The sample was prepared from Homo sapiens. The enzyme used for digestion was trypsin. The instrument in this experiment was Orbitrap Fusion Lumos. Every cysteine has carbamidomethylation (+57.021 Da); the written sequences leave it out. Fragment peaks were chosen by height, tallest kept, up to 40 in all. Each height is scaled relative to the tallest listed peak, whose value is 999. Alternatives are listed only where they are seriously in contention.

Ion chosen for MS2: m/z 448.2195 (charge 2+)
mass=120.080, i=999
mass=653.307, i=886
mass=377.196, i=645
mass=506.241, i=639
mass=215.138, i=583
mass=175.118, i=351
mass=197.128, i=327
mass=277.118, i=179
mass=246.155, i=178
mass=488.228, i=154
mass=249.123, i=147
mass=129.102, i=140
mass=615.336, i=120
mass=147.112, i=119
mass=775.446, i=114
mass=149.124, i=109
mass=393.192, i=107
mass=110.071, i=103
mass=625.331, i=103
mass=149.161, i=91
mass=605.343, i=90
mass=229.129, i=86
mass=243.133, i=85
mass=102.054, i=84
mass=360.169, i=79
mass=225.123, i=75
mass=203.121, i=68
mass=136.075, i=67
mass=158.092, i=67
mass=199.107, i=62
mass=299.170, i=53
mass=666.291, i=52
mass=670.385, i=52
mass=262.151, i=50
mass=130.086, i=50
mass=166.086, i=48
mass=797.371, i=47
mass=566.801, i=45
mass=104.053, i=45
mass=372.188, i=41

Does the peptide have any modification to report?
No, there is none to report.

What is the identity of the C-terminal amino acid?
The residue is arginine (R).

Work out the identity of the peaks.
175.12 is y1 +R | 246.16 is y2 +A | 377.20 is y3 +M | 506.24 is y4 +E | 653.31 is y5 +F | 243.13 is b2 +EL | 158.09 is y1-NH3 | 229.13 is y2-NH3 | 360.17 is y3-NH3 | 488.23 is y4-H2O | 225.12 is b2-H2O | 372.19 is b3-H2O | 102.05 is a1 | 215.14 is a2 | 249.12 is int. FE-CO | 277.12 is int. FE | 104.05 is imm(M) | 120.08 is imm(F)

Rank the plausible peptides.
ELFEMAR (secure, 99%)

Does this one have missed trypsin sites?
Zero.

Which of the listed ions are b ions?
b2.

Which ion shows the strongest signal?
Peak m/z 120.080 -> imm(F): the immonium ion of phenylalanine.